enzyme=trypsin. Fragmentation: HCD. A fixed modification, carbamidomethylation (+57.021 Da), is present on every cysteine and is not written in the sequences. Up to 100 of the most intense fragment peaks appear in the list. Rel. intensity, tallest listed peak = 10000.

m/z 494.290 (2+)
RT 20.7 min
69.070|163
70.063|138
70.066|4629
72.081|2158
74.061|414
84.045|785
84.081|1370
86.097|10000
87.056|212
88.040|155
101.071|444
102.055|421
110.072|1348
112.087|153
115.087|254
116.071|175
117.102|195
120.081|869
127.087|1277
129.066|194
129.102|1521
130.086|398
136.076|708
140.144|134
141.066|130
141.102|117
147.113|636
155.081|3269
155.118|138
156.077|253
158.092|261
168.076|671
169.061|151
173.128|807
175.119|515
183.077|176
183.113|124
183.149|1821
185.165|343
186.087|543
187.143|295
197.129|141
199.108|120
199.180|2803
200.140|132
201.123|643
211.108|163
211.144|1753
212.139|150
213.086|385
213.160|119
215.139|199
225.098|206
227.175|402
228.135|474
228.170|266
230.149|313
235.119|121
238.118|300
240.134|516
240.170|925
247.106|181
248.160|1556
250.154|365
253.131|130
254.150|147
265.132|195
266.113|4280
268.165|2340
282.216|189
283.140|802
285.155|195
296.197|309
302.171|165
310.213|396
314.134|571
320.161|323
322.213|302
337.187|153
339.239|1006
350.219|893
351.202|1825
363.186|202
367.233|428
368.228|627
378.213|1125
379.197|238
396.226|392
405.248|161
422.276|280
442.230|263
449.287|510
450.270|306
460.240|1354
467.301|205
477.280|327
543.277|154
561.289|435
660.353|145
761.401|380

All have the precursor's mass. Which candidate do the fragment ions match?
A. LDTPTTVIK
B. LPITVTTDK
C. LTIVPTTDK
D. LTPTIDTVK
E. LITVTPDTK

Best fit: E
b and y ions with a match: 1 for A, 3 for B, 5 for C, 2 for D and 8 for E.

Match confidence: 0.99
Labelled peaks: [(147.113, "y1"), (248.160, "y2"), (363.186, "y3"), (460.240, "y4"), (561.289, "y5"), (660.353, "y6"), (761.401, "y7"), (227.175, "b2"), (129.102, "y1-H2O"), (130.086, "y1-NH3"), (230.149, "y2-H2O"), (442.230, "y4-H2O"), (543.277, "y5-H2O"), (310.213, "b3-H2O"), (199.180, "a2"), (302.171, "internal-TVT"), (314.134, "internal-TPD"), (70.066, "imm. P"), (72.081, "imm. V"), (74.061, "imm. T"), (84.081, "imm. K-NH3"), (86.097, "imm. L/I"), (88.040, "imm. D")]